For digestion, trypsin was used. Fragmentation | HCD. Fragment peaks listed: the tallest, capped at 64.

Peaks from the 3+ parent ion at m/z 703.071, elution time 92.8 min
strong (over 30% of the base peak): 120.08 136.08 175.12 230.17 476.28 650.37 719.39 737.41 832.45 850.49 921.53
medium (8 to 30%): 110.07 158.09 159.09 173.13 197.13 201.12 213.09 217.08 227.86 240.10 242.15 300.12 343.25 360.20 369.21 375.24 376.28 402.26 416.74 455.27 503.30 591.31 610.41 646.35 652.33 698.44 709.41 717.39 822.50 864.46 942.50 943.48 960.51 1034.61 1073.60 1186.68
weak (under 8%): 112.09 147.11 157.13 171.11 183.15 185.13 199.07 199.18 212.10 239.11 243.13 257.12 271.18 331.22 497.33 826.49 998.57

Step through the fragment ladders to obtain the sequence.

The precursor has m/z 703.071 and charge 3+, which gives a neutral mass of 2106.191 Da.

With water plus a proton (19.018) as the starting point, the y ladder from the C-terminus reads:
y1 175.12: +156.10 = R
y3 375.24: +200.12 = perhaps L/I + S, or T + V (order unknown)
y4 476.28: +101.04 = T
y5 591.31: +115.03 = D
y7 832.45: +241.14 = perhaps L/I + Q (order unknown)
y8 960.51: +128.06 = Q
y9 1073.60: +113.09 = L/I
y10 1186.68: +113.08 = L/I
Final y -> MH+: 920.52 = a gap of unknown composition

Here is the b series, read from the N-terminus and starting from a proton (1.007):
b1 331.22: +330.21 = T with the terminal +229.16
b2 402.26: +71.04 = A
b3 503.30: +101.04 = T
b4 650.37: +147.07 = F
b5 737.41: +87.04 = S
b6 850.49: +113.08 = L/I
b7 921.53: +71.04 = A
b8 1034.61: +113.08 = L/I

The steps fix (tmt)-TATFSLALLQ{241.14}DT{200.12}R, where a mass stands for residues that they leave open. L is written for L/I.

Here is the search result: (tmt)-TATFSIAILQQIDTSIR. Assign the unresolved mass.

241.14 = QI (calculated 241.143)
200.12 = SI (calculated 200.116)
Whole peptide: calculated 2106.189 Da, measured 2106.191.

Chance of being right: 99%
What each peak is: 112.09 immonium R-NH3 | 120.08 immonium F | 157.13 internal IA-CO | 158.09 y1-NH3+ | 173.13 internal SI-CO | 175.12 y1+ | 185.13 internal IA | 199.07 internal DT-H2O | 201.12 internal SI | 217.08 internal DT | 230.17 intact tag | 242.15 internal LQ | 257.12 internal QQ | 271.18 y2-NH3+ | 331.22 b1+ | 375.24 y3+ | 402.26 b2+ | 476.28 y4+ | 503.30 b3+ | 591.31 y5+ | 650.37 b4+ | 709.41 a5+ | 719.39 b5-H2O+ | 737.41 b5+ | 822.50 a6+ | 832.45 y7+ | 850.49 b6+ | 921.53 b7+ | 942.50 y8-H2O+ | 943.48 y8-NH3+ | 960.51 y8+ | 1034.61 b8+ | 1073.60 y9+ | 1186.68 y10+